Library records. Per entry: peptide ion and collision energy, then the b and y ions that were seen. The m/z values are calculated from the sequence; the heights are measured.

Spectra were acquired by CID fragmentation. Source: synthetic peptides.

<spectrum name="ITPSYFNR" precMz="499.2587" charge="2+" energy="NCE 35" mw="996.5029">
<ms2>
  <pt Mz="175.119" I="0.1" label="y1"/>
  <pt Mz="215.139" I="10.8" label="b2"/>
  <pt Mz="289.162" I="0.1" label="y2"/>
  <pt Mz="312.192" I="0.1" label="b3"/>
  <pt Mz="392.193" I="100.0" label="y6++"/>
  <pt Mz="399.224" I="0.4" label="b4"/>
  <pt Mz="436.230" I="1.3" label="y3"/>
  <pt Mz="442.717" I="1.5" label="y7++"/>
  <pt Mz="562.287" I="0.6" label="b5"/>
  <pt Mz="599.294" I="0.7" label="y4"/>
  <pt Mz="686.326" I="0.4" label="y5"/>
  <pt Mz="709.356" I="0.1" label="b6"/>
  <pt Mz="783.378" I="36.7" label="y6"/>
  <pt Mz="823.398" I="0.2" label="b7"/>
  <pt Mz="884.426" I="0.2" label="y7"/>
</ms2>
</spectrum>

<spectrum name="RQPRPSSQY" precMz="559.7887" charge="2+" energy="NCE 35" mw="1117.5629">
<ms2>
  <pt Mz="182.081" I="5.6" label="y1"/>
  <pt Mz="285.167" I="6.7" label="b2"/>
  <pt Mz="310.140" I="13.8" label="y2"/>
  <pt Mz="318.190" I="6.9" label="b5++"/>
  <pt Mz="361.706" I="13.8" label="b6++"/>
  <pt Mz="382.220" I="10.1" label="b3"/>
  <pt Mz="397.172" I="12.7" label="y3"/>
  <pt Mz="405.222" I="9.1" label="b7++"/>
  <pt Mz="417.709" I="9.9" label="y7++"/>
  <pt Mz="481.738" I="100.0" label="y8++"/>
  <pt Mz="484.204" I="5.9" label="y4"/>
  <pt Mz="538.321" I="61.6" label="b4"/>
  <pt Mz="581.257" I="20.0" label="y5"/>
  <pt Mz="635.374" I="23.2" label="b5"/>
  <pt Mz="809.438" I="12.6" label="b7"/>
  <pt Mz="834.410" I="44.4" label="y7"/>
  <pt Mz="937.496" I="9.2" label="b8"/>
  <pt Mz="962.469" I="14.4" label="y8"/>
</ms2>
</spectrum>

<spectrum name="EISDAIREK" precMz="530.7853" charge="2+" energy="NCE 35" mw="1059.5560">
<ms2>
  <pt Mz="243.134" I="12.0" label="b2"/>
  <pt Mz="273.174" I="0.4" label="y4++"/>
  <pt Mz="276.155" I="3.7" label="y2"/>
  <pt Mz="308.692" I="25.0" label="y5++"/>
  <pt Mz="330.166" I="1.8" label="b3"/>
  <pt Mz="366.206" I="6.8" label="y6++"/>
  <pt Mz="393.211" I="0.1" label="b7++"/>
  <pt Mz="409.722" I="75.6" label="y7++"/>
  <pt Mz="432.257" I="35.2" label="y3"/>
  <pt Mz="445.193" I="9.7" label="b4"/>
  <pt Mz="466.264" I="39.1" label="y8++"/>
  <pt Mz="516.230" I="6.3" label="b5"/>
  <pt Mz="545.341" I="23.7" label="y4"/>
  <pt Mz="616.378" I="70.8" label="y5"/>
  <pt Mz="629.314" I="3.3" label="b6"/>
  <pt Mz="731.405" I="22.4" label="y6"/>
  <pt Mz="785.415" I="7.6" label="b7"/>
  <pt Mz="818.437" I="100.0" label="y7"/>
  <pt Mz="914.458" I="16.6" label="b8"/>
  <pt Mz="931.521" I="2.9" label="y8"/>
</ms2>
</spectrum>

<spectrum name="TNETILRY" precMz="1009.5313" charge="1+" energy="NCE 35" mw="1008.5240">
<ms2>
  <pt Mz="338.182" I="2.9" label="y2"/>
  <pt Mz="345.140" I="7.1" label="b3"/>
  <pt Mz="446.188" I="9.1" label="b4"/>
  <pt Mz="451.266" I="4.9" label="y3"/>
  <pt Mz="559.272" I="13.9" label="b5"/>
  <pt Mz="564.350" I="10.2" label="y4"/>
  <pt Mz="665.398" I="100.0" label="y5"/>
  <pt Mz="672.356" I="8.6" label="b6"/>
  <pt Mz="794.441" I="10.5" label="y6"/>
  <pt Mz="828.457" I="85.2" label="b7"/>
  <pt Mz="908.484" I="9.6" label="y7"/>
</ms2>
</spectrum>

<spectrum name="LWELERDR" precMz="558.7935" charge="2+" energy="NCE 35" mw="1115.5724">
<ms2>
  <pt Mz="175.119" I="26.3" label="y1"/>
  <pt Mz="288.148" I="0.8" label="y4++"/>
  <pt Mz="290.146" I="5.2" label="y2"/>
  <pt Mz="300.171" I="22.4" label="b2"/>
  <pt Mz="344.690" I="23.6" label="y5++"/>
  <pt Mz="409.212" I="10.8" label="y6++"/>
  <pt Mz="414.224" I="0.7" label="b6++"/>
  <pt Mz="429.213" I="21.3" label="b3"/>
  <pt Mz="446.247" I="8.2" label="y3"/>
  <pt Mz="471.738" I="0.3" label="b7++"/>
  <pt Mz="502.251" I="20.5" label="y7++"/>
  <pt Mz="542.297" I="7.5" label="b4"/>
  <pt Mz="575.290" I="2.5" label="y4"/>
  <pt Mz="671.340" I="20.0" label="b5"/>
  <pt Mz="688.374" I="6.3" label="y5"/>
  <pt Mz="817.416" I="7.9" label="y6"/>
  <pt Mz="827.441" I="5.1" label="b6"/>
  <pt Mz="942.468" I="100.0" label="b7"/>
  <pt Mz="1003.496" I="0.5" label="y7"/>
</ms2>
</spectrum>